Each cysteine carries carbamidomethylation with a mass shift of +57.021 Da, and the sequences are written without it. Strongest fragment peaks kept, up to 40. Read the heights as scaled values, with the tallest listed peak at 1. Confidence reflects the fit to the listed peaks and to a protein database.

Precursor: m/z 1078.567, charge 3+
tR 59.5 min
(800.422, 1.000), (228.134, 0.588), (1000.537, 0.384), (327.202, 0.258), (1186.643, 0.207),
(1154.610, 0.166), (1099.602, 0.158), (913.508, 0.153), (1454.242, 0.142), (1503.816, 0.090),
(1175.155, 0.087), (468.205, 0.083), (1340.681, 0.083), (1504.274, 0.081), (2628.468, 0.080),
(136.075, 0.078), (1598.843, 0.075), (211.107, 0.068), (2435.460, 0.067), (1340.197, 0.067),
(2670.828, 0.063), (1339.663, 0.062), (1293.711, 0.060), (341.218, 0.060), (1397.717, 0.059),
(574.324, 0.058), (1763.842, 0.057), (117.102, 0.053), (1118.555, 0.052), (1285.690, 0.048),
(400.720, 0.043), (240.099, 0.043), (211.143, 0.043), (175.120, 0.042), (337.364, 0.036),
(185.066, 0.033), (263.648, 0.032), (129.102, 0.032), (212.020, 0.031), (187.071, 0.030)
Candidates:
#1 VQVLDTNDLRPLFSPTSYSVSLPENTAIR with an M+1 precursor (probable)
#2 VQVLDTN(deam)DLRPLFSPTSYSVSLPENTAIR (outside chance)
The 1 Da shift has two readings: isotope or deamidation.
Modified residues: none
Formula: C143H230N38O47
Calculated monoisotopic mass: 3231.6776 Da
Cleavages seen: 11 of 28
Peak assignments for the first candidate:
800.422 → y7+
228.134 → b2+
1000.537 → y9+
327.202 → b3+
1186.643 → y11+
1154.610 → b10+
1099.602 → y10+
913.508 → y8+
136.075 → immonium Y
1598.843 → b14+
211.107 → b2-NH3+
341.218 → internal QVL
574.324 → y5+
400.720 → y7++
211.143 → internal PL
175.120 → y1+

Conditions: Taxonomy: Homo sapiens. The proteins underwent trypsin digestion. Fragmentation type: HCD.